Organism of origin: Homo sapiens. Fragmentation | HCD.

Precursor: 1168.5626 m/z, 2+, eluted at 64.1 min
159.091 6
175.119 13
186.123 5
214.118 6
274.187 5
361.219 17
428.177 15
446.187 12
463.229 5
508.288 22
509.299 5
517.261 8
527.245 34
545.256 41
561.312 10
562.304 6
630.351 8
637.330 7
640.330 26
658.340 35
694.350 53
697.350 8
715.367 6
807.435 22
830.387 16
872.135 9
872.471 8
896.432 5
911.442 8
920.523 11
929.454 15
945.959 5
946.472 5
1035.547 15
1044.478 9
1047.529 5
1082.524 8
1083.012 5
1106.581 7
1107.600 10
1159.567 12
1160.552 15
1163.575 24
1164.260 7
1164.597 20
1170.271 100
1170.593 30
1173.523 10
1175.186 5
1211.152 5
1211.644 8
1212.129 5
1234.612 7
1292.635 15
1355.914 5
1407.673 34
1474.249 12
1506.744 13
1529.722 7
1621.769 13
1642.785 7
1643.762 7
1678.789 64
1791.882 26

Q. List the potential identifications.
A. TAGSEVIGDVDEGADLLGEFSVR, 99%

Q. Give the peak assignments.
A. 175.119: y1, 274.187: y2, 361.219: y3, 428.177: b5-H2O, 446.187: b5, 508.288: y4, 517.261: a6, 527.245: b6-H2O, 545.256: b6, 637.330: y5, 640.330: b7-H2O, 658.340: b7, 694.350: y6, 697.350: b8-H2O, 715.367: b8, 807.435: y7, 830.387: b9, 896.432: y17++, 911.442: b10-H2O, 920.523: y8, 929.454: b10, 1035.547: y9, 1044.478: b11, 1082.524: y21++, 1106.581: y10, 1159.567: precursor-H2O++, 1173.523: b12, 1292.635: y12, 1407.673: y13, 1506.744: y14, 1621.769: y15, 1642.785: b17, 1678.789: y16, 1791.882: y17